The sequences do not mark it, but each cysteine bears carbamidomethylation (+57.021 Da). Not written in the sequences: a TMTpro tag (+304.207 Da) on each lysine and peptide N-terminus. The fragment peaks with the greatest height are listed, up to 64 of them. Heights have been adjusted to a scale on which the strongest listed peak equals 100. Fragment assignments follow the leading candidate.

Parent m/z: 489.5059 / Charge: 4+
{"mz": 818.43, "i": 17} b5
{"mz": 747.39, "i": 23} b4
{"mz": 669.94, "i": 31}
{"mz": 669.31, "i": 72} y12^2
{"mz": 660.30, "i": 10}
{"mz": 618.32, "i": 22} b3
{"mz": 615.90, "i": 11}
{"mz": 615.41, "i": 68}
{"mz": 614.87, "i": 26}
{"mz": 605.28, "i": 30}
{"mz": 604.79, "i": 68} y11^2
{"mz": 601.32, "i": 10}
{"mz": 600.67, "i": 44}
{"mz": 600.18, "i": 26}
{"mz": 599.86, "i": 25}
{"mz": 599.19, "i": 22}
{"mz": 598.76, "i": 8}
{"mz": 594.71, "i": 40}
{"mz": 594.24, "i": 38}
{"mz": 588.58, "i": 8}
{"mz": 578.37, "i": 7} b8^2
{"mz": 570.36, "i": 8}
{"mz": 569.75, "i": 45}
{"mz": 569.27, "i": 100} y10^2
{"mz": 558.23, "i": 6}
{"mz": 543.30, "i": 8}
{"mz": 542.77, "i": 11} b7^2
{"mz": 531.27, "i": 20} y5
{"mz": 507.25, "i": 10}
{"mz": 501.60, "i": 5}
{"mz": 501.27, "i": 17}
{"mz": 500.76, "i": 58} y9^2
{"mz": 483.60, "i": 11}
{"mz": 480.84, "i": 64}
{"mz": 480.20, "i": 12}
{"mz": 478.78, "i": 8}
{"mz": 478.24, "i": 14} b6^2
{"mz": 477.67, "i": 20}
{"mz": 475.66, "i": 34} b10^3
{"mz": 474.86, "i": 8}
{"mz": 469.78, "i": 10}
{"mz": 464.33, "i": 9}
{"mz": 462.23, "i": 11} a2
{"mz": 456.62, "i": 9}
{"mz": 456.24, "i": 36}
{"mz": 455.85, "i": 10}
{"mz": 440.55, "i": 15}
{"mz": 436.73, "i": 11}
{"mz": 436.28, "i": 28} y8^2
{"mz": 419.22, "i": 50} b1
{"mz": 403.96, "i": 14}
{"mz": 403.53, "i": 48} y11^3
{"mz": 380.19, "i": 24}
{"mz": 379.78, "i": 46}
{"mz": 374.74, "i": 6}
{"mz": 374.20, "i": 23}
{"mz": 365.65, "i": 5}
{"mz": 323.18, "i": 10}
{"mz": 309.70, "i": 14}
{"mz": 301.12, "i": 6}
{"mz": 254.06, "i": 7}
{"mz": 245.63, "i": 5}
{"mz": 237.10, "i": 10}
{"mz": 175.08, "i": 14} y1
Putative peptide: NAQEAHEAIRPSGDR
Posterior probability: 0.99
Close rivals: none
Mods: only the fixed ones | Elemental formula: C74[13C]7H132N26[15N]2O28 | Theoretical neutral mass: 1953.9941 Da | Precursor error: +0.2 ppm | Share of listed intensity explained: 40% | Bonds covered: 9 of 14 | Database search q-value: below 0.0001 | Residues whose order the peaks leave open: A2-Q3, I9-R10, P11-D14

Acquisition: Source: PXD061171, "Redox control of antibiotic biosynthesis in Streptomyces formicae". Origin (species): Streptomyces formicae. Proteins were cut into peptides with trypsin. These are CID spectra acquired on Orbitrap Eclipse. Fragment tolerance: 0.5 m/z.